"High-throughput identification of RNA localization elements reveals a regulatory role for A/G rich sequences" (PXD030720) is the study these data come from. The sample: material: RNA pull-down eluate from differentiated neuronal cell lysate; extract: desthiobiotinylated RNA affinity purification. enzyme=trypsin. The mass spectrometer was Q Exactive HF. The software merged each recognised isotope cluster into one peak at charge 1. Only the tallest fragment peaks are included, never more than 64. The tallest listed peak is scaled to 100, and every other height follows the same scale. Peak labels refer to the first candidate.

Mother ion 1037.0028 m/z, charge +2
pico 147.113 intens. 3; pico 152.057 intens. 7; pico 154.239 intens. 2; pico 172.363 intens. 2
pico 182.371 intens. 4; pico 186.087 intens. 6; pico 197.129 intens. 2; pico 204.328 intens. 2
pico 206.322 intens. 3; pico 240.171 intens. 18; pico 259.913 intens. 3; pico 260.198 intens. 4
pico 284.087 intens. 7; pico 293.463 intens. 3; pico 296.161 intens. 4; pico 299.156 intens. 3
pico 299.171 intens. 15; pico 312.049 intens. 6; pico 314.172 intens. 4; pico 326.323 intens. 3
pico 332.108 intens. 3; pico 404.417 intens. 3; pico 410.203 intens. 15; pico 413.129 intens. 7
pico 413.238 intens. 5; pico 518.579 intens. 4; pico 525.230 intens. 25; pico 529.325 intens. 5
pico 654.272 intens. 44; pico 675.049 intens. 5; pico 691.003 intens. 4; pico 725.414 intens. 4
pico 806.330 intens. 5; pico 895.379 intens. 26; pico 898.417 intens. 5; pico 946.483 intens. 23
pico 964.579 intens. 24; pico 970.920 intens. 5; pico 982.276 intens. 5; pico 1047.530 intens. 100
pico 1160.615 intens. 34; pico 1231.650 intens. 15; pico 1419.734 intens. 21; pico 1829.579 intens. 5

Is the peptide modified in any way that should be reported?
Yes, modified as follows: cyclisation to pyroglutamate on the N-terminus.

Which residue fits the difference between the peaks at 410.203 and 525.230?
The distance between the peaks is 115.027, which fits the residue mass of aspartate (D), 115.027.

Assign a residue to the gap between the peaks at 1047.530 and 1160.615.
A gap of 113.085 fits leucine or isoleucine (L/I), residue mass 113.084.

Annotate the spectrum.
y1: 147.113
y2: 260.198
y8: 946.483
y9: 1047.530
y10: 1160.615
y11: 1231.650
y13: 1419.734
b4: 410.203
b5: 525.230
b6: 654.272
b9-H2O: 895.379
a2: 197.129
GQ internal: 186.087
LGQ internal: 299.171
DES internal: 332.108

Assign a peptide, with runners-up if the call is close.
* [Gln->pyro-Glu]-QLGQDESTAITSEQNDILK | confident

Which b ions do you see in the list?
b4, b5 and b6.

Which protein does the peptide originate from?
Protein PRRC2C (Prrc2c, Q3TLH4), residues 198 to 216.